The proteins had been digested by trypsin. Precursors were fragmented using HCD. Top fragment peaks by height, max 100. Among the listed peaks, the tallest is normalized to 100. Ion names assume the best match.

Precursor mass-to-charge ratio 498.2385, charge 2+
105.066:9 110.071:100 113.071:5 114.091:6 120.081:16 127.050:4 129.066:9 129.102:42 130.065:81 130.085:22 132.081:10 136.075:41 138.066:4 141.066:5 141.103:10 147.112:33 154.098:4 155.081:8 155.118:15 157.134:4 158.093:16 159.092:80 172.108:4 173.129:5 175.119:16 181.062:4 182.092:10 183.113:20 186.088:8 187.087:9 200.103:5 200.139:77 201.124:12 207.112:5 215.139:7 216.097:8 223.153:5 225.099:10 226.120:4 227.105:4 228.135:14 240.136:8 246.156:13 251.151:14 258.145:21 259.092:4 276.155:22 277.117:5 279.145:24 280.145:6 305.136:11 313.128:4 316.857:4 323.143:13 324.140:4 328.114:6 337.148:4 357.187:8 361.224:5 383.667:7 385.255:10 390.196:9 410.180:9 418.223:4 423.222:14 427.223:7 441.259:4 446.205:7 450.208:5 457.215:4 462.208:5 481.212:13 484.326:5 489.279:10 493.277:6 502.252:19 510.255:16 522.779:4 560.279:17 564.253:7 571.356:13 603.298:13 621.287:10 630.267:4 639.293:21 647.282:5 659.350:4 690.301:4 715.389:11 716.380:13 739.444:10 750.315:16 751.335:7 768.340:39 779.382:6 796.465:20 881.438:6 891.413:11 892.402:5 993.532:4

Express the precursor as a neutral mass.
The m/z less the proton mass (1.00728), all multiplied by 2, is 994.462 Da.

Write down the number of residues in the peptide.
It has 8 residues.

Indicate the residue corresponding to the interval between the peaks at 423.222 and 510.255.
Gap of 87.033 observed, consistent with residue mass 87.032 for serine (S).

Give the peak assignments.
- 120.08: imm(F)
- 129.10: y1-H2O
- 130.09: y1-NH3
- 147.11: y1
- 200.14: a2
- 228.14: b2
- 258.15: y2-H2O
- 276.16: y2
- 423.22: y3
- 510.26: y4
- 621.29: y5-H2O
- 639.29: y5
- 768.34: y6

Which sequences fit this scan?
NLEESFEK
Conf.: very high

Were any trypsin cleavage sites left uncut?
No site was missed.

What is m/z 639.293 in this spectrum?
You are looking at y5 at m/z 639.293, which corresponds to the last 5 residues (ESFEK), charge 1+.